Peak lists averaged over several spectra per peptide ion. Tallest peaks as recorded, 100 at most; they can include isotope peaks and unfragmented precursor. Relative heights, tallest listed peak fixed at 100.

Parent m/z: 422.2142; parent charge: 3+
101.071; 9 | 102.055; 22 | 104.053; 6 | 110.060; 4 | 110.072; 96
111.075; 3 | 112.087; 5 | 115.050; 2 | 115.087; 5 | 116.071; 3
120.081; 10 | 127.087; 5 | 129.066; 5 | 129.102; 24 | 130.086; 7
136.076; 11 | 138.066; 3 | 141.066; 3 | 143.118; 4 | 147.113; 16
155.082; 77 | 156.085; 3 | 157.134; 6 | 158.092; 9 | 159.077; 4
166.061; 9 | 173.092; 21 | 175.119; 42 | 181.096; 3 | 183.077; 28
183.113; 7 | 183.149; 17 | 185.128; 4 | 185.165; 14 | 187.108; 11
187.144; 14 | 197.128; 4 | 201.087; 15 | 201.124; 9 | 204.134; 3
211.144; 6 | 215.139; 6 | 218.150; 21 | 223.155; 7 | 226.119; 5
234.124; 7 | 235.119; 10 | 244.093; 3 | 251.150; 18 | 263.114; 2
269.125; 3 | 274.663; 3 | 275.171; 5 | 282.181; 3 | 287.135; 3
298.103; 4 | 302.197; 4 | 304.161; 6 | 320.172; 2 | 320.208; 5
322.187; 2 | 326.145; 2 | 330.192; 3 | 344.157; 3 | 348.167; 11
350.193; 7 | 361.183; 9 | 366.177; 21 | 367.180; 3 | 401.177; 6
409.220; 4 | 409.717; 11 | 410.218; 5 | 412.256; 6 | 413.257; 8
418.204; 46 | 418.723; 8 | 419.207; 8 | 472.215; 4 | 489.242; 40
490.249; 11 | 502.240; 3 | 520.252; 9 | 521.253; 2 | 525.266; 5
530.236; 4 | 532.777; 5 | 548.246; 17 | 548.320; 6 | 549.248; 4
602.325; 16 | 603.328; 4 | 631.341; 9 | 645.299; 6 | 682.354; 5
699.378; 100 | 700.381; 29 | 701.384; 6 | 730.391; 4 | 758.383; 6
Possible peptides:
* EADLHPLAGGER [high, 99%]
Modified residues: none
Monoisotopic mass: 1263.6208 Da
Intensity explained: 65%
Order not shown by the fragments: E1-A2, D3-L4
Fragment annotation:
y7+	699.378
Imm-H	110.072
y4+	418.204
y1+	175.119
y5+	489.242
y7+ 13C	700.381
b2-H2O+	183.077
a1+	102.055
DLH internal	366.177
a2+	173.092
LH internal	251.150
PL-CO internal	183.149
b5-H2O+	548.246
y6+	602.325
b2+	201.087
y8-H2O++	409.717
y5+ 13C	490.249
HP internal	235.119
y3+	361.183
AG-CO internal	101.071
y1-NH3+	158.092
y8++	418.723
y4+ 13C	419.207
LH-CO internal	223.155
y7++	350.193
y4-NH3+	401.177
y7+ 13C2	701.384
PL internal	211.144
b6-H2O+	645.299
b7-H2O+	758.383
LA-CO internal	157.134
y2+	304.161
AG internal	129.066
y10++	532.777
y7-NH3+	682.354
PLAGGE internal	525.266
y8-H2O++ 13C	410.218
Imm-R-NH3	112.087
y5-NH3+	472.215
b5-H2O+ 13C	549.248
b3-H2O+	298.103
LA internal	185.128
y6+ 13C	603.328
Imm-H 13C	111.075
y3-NH3+	344.157
y2-NH3+	287.135
PLA internal	282.181
DLH internal 13C	367.180
y3++	181.096
GGE internal	244.093
GG internal	115.050

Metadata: This one is from Escherichia coli. For these spectra the fragmentation method was HCD.